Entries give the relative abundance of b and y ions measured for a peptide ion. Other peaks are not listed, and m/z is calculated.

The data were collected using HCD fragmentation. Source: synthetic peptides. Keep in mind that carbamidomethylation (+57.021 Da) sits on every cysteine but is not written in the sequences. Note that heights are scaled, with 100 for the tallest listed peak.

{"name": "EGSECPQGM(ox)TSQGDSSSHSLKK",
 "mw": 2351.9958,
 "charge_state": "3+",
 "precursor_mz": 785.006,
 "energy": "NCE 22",
 "mz": [274.103, 403.146, 437.243, 475.324, 523.267, 563.177, 630.813, 681.336, 754.854, 783.365, 788.288, 847.394, 873.479, 895.921, 975.936, 1040.457, 1045.527, 1083.973, 1103.952],
 "ab": [2, 5, 2, 1, 2, 6, 3, 5, 2, 19, 2, 2, 2, 100, 23, 4, 2, 2, 1],
 "assignment": ["b3", "b4", "y8²⁺", "y4", "y10²⁺", "b5", "y12²⁺", "y13²⁺", "y14²⁺", "y15²⁺", "b7", "y16²⁺", "y8", "y17²⁺", "y18²⁺", "y19²⁺", "y10", "y20²⁺", "b21²⁺"]}

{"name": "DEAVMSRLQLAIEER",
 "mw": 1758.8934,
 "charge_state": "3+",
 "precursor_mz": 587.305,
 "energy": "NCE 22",
 "mz": [245.077, 304.162, 316.114, 365.708, 395.182, 415.182, 433.204, 515.753, 546.288, 564.330, 572.295, 607.846, 617.325, 664.356, 673.366, 722.901, 730.409, 758.419, 858.468, 902.440, 1030.499],
 "ab": [35, 2, 33, 1, 1, 14, 2, 4, 5, 4, 5, 25, 8, 1, 100, 50, 7, 69, 2, 1, 2],
 "assignment": ["b2", "y2", "b3", "y6²⁺", "b7²⁺", "b4", "y3", "b9²⁺", "y4", "y9²⁺", "b10²⁺", "y10²⁺", "y5", "b12²⁺", "y11²⁺", "y12²⁺", "y6", "y13²⁺", "y7", "b8", "b9"]}

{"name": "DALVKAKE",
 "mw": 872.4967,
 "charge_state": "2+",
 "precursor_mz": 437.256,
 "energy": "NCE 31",
 "mz": [148.060, 187.071, 276.155, 300.155, 344.224, 347.193, 379.742, 475.287, 574.356, 598.356, 687.440, 758.477],
 "ab": [37, 55, 30, 31, 34, 54, 13, 94, 100, 11, 49, 9],
 "assignment": ["y1", "b2", "y2", "b3", "y6²⁺", "y3", "y7²⁺", "y4", "y5", "b6", "y6", "y7"]}

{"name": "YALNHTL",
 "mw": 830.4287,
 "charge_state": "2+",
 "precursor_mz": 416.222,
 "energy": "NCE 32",
 "mz": [132.102, 233.150, 235.108, 299.171, 370.208, 484.251, 597.336, 668.373],
 "ab": [12, 12, 88, 12, 100, 53, 62, 91],
 "assignment": ["y1", "y2", "b2", "y5²⁺", "y3", "y4", "y5", "y6"]}

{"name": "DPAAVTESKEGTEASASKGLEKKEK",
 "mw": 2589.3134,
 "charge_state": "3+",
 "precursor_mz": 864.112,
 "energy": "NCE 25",
 "mz": [147.113, 213.087, 276.155, 284.124, 355.161, 404.250, 454.230, 523.814, 532.345, 555.277, 638.367, 771.352, 781.923, 831.493, 846.444, 910.492, 954.008, 1018.529, 1029.995, 1046.620, 1069.053, 1118.587, 1154.106, 1158.090, 1189.624],
 "ab": [11, 13, 9, 40, 62, 6, 40, 6, 9, 13, 6, 13, 15, 21, 15, 11, 36, 30, 13, 13, 100, 74, 36, 11, 9],
 "assignment": ["y1", "b2", "y2", "b3", "b4", "y3", "b5", "y9²⁺", "y4", "b6", "y12²⁺", "b8", "y15²⁺", "y7", "y16²⁺", "y17²⁺", "y18²⁺", "y19²⁺", "b21²⁺", "y9", "y20²⁺", "y21²⁺", "y22²⁺", "b23²⁺", "y23²⁺"]}

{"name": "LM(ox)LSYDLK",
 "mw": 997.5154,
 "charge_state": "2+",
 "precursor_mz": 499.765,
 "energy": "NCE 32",
 "mz": [147.113, 260.197, 261.127, 374.211, 375.224, 443.223, 461.243, 538.287, 625.319, 738.403, 885.439],
 "ab": [30, 80, 48, 7, 17, 6, 1, 16, 46, 100, 24],
 "assignment": ["y1", "y2", "b2", "b3", "y3", "y7²⁺", "b4", "y4", "y5", "y6", "y7"]}

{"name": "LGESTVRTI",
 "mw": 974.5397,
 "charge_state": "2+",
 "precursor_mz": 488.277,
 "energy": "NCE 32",
 "mz": [132.102, 171.113, 233.150, 300.155, 387.187, 389.251, 422.730, 488.319, 589.367, 676.399, 743.405, 805.441, 844.452, 862.463],
 "ab": [2, 29, 3, 8, 2, 16, 2, 20, 28, 67, 2, 32, 11, 100],
 "assignment": ["y1", "b2", "y2", "b3", "b4", "y3", "b8²⁺", "y4", "y5", "y6", "b7", "y7", "b8", "y8"]}

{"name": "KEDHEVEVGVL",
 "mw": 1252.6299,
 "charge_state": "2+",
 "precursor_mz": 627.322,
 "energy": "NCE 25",
 "mz": [132.102, 231.170, 288.192, 369.674, 373.172, 387.260, 434.196, 483.730, 510.231, 512.241, 561.775, 639.273, 738.342, 867.384, 966.453, 1023.474, 1122.543],
 "ab": [13, 10, 5, 2, 2, 4, 10, 14, 3, 92, 100, 3, 7, 12, 17, 43, 12],
 "assignment": ["y1", "y2", "y3", "b6²⁺", "b3", "y4", "b7²⁺", "b8²⁺", "b4", "b9²⁺", "b10²⁺", "b5", "b6", "b7", "b8", "b9", "b10"]}

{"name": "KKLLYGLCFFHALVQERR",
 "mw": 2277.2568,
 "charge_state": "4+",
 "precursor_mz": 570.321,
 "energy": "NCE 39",
 "mz": [129.102, 166.114, 175.119, 242.186, 257.197, 331.220, 336.861, 370.281, 400.741, 436.259, 488.251, 504.789, 525.945, 578.323, 651.857, 703.450, 731.872, 788.414, 816.925, 871.511, 898.457, 954.999],
 "ab": [100, 5, 97, 4, 6, 12, 7, 8, 4, 20, 6, 26, 4, 32, 34, 4, 39, 11, 35, 5, 35, 14],
 "assignment": ["b2²⁺", "y2²⁺", "y1", "b4²⁺", "b2", "y2", "y8³⁺", "b3", "y6²⁺", "y7²⁺", "y11³⁺", "y8²⁺", "y12³⁺", "y9²⁺", "y10²⁺", "b6", "y11²⁺", "y12²⁺", "y13²⁺", "y7", "y14²⁺", "y15²⁺"]}

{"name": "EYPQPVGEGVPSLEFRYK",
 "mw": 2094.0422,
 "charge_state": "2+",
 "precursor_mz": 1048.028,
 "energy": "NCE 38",
 "mz": [293.113, 310.176, 390.166, 466.277, 613.346, 742.388, 789.420, 855.472, 893.444, 942.504, 1039.557, 1138.625, 1195.647, 1324.690, 1381.711, 1480.779, 1577.832],
 "ab": [15, 3, 2, 4, 32, 7, 5, 4, 3, 6, 100, 5, 25, 6, 27, 4, 32],
 "assignment": ["b2", "y2", "b3", "y3", "y4", "y5", "y14²⁺", "y6", "b16²⁺", "y7", "y8", "y9", "y10", "y11", "y12", "y13", "y14"]}

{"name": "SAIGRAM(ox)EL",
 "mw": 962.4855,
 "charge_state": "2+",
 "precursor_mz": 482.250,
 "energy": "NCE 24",
 "mz": [132.102, 159.076, 261.145, 272.160, 329.182, 352.181, 403.215, 408.180, 416.703, 438.734, 479.217, 485.283, 556.320, 635.318, 692.340, 703.356, 805.424, 832.398, 876.461],
 "ab": [7, 36, 4, 13, 1, 3, 86, 3, 17, 7, 2, 5, 3, 4, 100, 20, 76, 17, 2],
 "assignment": ["y1", "b2", "y2", "b3", "b4", "b7²⁺", "y7²⁺", "y3", "b8²⁺", "y8²⁺", "y4", "b5", "b6", "y5", "y6", "b7", "y7", "b8", "y8"]}

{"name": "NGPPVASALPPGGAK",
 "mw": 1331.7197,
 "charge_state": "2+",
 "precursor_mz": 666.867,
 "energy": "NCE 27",
 "mz": [172.072, 269.124, 366.177, 429.246, 465.246, 526.298, 532.809, 536.283, 581.335, 609.846, 639.382, 694.352, 710.420, 797.452, 807.436, 868.489, 967.557, 1064.610],
 "ab": [1, 12, 1, 3, 4, 38, 2, 3, 100, 3, 7, 1, 6, 18, 4, 18, 4, 16],
 "assignment": ["b2", "b3", "b4", "y5", "b5", "y6", "y12²⁺", "b6", "y13²⁺", "y14²⁺", "y7", "b8", "y8", "y9", "b9", "y10", "y11", "y12"]}

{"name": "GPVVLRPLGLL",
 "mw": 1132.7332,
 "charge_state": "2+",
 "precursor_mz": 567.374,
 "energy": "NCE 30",
 "mz": [132.102, 155.081, 245.186, 254.150, 353.218, 445.285, 466.302, 501.827, 512.344, 622.404, 668.445, 781.529, 832.540, 880.598, 889.562, 979.666, 1002.646],
 "ab": [15, 59, 6, 66, 13, 8, 8, 19, 20, 30, 41, 99, 13, 100, 28, 38, 20],
 "assignment": ["y1", "b2", "y2", "b3", "b4", "b9²⁺", "b5", "b10²⁺", "y5", "b6", "y6", "y7", "b8", "y8", "b9", "y9", "b10"]}